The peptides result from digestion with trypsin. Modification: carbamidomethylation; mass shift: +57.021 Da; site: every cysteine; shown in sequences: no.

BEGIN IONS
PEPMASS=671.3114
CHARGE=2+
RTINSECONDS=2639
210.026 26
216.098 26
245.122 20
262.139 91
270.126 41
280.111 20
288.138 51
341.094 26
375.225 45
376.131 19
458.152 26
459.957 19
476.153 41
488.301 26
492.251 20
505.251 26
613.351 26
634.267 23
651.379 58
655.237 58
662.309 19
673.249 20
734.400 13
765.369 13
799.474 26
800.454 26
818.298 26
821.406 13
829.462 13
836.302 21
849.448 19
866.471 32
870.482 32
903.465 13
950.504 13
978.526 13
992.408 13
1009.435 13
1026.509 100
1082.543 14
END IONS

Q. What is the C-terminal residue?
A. Lysine, symbol K.

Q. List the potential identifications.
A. {"EWCNTYLIDK": "99%"}

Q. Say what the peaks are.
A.
262.14 y2
375.23 y3
488.30 y4
651.38 y5
866.47 y7
1026.51 y8
476.15 b3
734.40 y6-H2O
849.45 y7-NH3
458.15 b3-H2O
673.25 b5-H2O
836.30 b6-H2O
288.14 a2
662.31 precursor-H2O²⁺
216.10 internal NT
376.13 internal CNT

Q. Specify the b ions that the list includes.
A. b3.

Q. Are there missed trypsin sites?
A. None.

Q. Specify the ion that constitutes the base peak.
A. The peak at m/z 1026.509 is assigned to y8, which represents the last 8 residues (CNTYLIDK), charge 1+.

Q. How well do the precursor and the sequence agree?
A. Theory gives m/z 671.3108; the error is then +0.9 ppm.